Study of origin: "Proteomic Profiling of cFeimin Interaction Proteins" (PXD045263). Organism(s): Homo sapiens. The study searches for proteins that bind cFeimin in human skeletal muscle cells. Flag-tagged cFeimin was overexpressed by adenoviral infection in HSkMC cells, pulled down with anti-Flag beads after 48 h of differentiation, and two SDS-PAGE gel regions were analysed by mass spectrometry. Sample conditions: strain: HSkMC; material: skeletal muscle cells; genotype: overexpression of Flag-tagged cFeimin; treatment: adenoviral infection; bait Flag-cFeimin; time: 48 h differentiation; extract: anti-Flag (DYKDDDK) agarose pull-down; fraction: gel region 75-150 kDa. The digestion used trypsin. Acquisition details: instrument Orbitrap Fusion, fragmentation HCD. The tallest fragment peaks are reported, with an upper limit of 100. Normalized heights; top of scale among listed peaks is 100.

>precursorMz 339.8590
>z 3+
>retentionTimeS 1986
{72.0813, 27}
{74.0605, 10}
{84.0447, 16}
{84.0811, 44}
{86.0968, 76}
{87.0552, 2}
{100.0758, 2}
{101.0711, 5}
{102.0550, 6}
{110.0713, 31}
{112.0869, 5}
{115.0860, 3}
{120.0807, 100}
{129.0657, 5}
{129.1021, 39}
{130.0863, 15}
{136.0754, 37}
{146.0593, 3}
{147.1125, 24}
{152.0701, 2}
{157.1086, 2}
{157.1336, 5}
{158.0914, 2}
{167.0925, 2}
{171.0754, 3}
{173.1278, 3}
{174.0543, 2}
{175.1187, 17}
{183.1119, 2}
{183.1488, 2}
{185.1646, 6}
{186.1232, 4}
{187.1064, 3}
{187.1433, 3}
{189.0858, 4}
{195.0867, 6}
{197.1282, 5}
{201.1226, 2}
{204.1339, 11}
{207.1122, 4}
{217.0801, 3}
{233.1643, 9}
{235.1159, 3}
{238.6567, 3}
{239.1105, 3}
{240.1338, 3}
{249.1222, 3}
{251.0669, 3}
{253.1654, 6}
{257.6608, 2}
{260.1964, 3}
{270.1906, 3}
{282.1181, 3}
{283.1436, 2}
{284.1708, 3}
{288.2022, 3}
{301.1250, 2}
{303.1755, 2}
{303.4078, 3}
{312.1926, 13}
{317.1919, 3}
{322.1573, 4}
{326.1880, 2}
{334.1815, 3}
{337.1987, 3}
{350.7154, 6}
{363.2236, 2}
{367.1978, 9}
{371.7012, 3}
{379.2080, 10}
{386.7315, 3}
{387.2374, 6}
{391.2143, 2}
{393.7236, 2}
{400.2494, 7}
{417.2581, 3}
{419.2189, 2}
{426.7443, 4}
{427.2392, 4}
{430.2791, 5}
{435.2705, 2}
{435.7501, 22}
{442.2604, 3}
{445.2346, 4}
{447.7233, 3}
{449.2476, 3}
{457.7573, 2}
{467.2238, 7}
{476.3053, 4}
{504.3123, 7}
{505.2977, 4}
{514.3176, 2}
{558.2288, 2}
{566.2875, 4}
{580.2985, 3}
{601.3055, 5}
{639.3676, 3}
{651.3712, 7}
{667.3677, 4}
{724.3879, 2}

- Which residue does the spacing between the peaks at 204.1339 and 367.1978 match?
  The distance between the peaks is 163.0639, which fits the residue mass of tyrosine (Y), 163.0633.

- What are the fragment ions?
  {"147.1125": "y1 +K", "74.0605": "y1^2+", "204.1339": "y2 +G", "367.1978": "y3 +Y", "601.3055": "y5 +PH", "379.2080": "y6^2+ +R", "435.7501": "y7^2+ +L", "417.2581": "b3 +FLR", "514.3176": "b4 +P", "257.6608": "b4^2+", "651.3712": "b5 +H", "326.1880": "b5^2+", "129.1021": "y1-H2O", "130.0863": "y1-NH3", "186.1232": "y2-H2O", "187.1064": "y2-NH3", "427.2392": "y7-NH3^2+", "233.1643": "a2", "334.1815": "p-NH3^3+", "270.1906": "internal LR", "84.0811": "imm(K-NH3)", "86.0968": "imm(L/I)", "110.0713": "imm(H)", "112.0869": "imm(R-NH3)", "120.0807": "imm(F)", "136.0754": "imm(Y)"}

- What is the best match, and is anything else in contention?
  FLRPHYGK, very high, 99%